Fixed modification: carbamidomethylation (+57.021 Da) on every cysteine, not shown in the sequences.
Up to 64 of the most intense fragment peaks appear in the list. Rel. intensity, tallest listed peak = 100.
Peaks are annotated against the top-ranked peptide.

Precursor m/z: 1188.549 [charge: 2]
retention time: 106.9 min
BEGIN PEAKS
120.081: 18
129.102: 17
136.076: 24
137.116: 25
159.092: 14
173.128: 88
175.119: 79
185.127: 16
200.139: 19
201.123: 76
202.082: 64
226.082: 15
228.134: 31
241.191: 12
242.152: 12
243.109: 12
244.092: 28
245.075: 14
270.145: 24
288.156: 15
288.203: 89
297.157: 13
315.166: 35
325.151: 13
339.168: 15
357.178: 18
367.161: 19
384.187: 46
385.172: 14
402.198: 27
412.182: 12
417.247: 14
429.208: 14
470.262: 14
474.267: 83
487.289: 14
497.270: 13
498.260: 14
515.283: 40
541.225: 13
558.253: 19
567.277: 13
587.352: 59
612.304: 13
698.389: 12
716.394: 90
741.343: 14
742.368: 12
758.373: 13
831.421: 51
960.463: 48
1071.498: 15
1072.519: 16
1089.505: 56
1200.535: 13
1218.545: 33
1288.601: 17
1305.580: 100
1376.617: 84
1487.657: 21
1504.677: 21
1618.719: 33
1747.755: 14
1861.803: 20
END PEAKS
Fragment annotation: y(1) = 175.119, y(2) = 288.203, y(3) = 417.247, y(4) = 474.267, y(5) = 587.352, y(6) = 716.394, y(7) = 831.421, y(8) = 960.463, y(9) = 1089.505, y(10) = 1218.545, y(11) = 1305.580, y(12) = 1376.617, y(13) = 1504.677, y(14) = 1618.719, y(15) = 1747.755, y(16) = 1861.803, b(2) = 201.123, b(3) = 288.156, b(4) = 402.198, b(5) = 515.283, b(7) = 758.373, b(10) = 1071.498, y(6)-H2O = 698.389, y(10)-H2O = 1200.535, y(13)-NH3 = 1487.657, b(3)-H2O = 270.145, b(4)-H2O = 384.187, b(4)-NH3 = 385.172, b(5)-H2O = 497.270, b(5)-NH3 = 498.260, b(6)-NH3 = 612.304, b(7)-NH3 = 741.343, a(2) = 173.128, a(5) = 487.289, NL-CO internal = 200.139, SN internal = 202.082, NE-H2O internal = 226.082, NL internal = 228.134, NQ internal = 243.109, NE internal = 244.092, ED internal = 245.075, ISN-H2O internal = 297.157, ISN internal = 315.166, LNE-H2O internal = 339.168, LNE internal = 357.178, SNLN internal = 429.208
Candidates: {"SISNLNENQASEEEDELGELR": "secure, 99%"}
Mods: none; Theoretical neutral mass: 2375.0725 Da; Matched intensity: 85%; Bond coverage: 19 of 20; Protein: Protein phosphatase 1 regulatory subunit 1B (PPP1R1B, Q9UD71); Species: Homo sapiens; Precursor neutral mass: 2375.083 Da

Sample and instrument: The sample under study is from Homo sapiens. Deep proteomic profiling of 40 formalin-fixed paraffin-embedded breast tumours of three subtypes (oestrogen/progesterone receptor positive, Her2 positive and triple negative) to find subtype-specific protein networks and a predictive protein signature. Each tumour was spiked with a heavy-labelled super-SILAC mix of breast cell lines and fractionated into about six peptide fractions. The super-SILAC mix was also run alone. Sample details: material: breast tumour tissue (FFPE) spiked with super-SILAC mix. Precursor fragmentation: HCD.